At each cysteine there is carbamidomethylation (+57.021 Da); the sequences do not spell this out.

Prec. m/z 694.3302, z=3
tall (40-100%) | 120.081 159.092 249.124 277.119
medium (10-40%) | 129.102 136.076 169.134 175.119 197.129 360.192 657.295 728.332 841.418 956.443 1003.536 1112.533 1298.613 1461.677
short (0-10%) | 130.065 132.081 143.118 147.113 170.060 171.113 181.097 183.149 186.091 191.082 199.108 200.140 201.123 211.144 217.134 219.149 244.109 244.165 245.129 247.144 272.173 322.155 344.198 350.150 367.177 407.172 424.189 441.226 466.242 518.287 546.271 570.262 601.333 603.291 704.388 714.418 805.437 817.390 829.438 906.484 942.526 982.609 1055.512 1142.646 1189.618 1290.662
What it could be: {"FEFPVYWGVDLASEHER": "near certain, 99%"}
Mods: none
Explained intensity: 73%
Bond coverage: 13 of 16
Order not fixed by the main ion series: F1-E2, P4-V5, H15-E16
Labelled peaks: [(120.081, "imm F"), (136.076, "imm Y"), (159.092, "imm W"), (169.134, "internal PV-CO"), (175.119, "y1"), (197.129, "internal PV"), (217.134, "internal FP-CO"), (244.109, "internal WG"), (245.129, "internal FP"), (249.124, "a2"), (277.119, "b2"), (322.155, "internal YW-CO"), (344.198, "internal FPV"), (350.150, "internal YW"), (360.192, "internal PVY"), (407.172, "internal YWG"), (424.189, "b3"), (441.226, "y3"), (546.271, "internal PVYW"), (570.262, "y4"), (603.291, "internal PVYWG"), (657.295, "y5"), (728.332, "y6"), (841.418, "y7"), (956.443, "y8"), (1055.512, "y9"), (1112.533, "y10"), (1298.613, "y11"), (1461.677, "y12")]

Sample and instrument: Protease used: trypsin. Spectra were recorded on Q Exactive HF using HCD fragmentation.